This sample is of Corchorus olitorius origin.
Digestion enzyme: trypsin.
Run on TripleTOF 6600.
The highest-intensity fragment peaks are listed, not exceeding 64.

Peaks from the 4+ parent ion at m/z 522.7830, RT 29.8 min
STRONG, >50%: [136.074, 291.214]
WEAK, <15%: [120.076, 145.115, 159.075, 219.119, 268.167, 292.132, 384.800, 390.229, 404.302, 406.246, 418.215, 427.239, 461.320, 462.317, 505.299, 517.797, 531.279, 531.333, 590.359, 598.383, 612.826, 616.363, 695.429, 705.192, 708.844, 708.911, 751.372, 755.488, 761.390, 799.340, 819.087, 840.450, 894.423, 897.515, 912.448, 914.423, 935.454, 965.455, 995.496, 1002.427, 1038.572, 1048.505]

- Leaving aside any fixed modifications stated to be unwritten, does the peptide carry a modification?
  Yes - an iTRAQ 4-plex tag on the N-terminus and an iTRAQ 4-plex tag on K17.

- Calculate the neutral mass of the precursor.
  That works out to 2087.103 Da: (m/z − 1.00728) × 4.

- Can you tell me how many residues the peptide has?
  Peptide length = 17 residues.

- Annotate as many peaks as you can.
  291.214	y1 +K(itraq4)
404.302	y2 +I
461.320	y3 +G
598.383	y4 +H
695.429	y5 +P
1038.572	y8 +NTQ
612.826	y10++ +GE
751.372	b6
159.075	int AS
136.074	Imm-Y

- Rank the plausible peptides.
  (itraq4)-DASLYGLGENTQPHGIK(itraq4) - high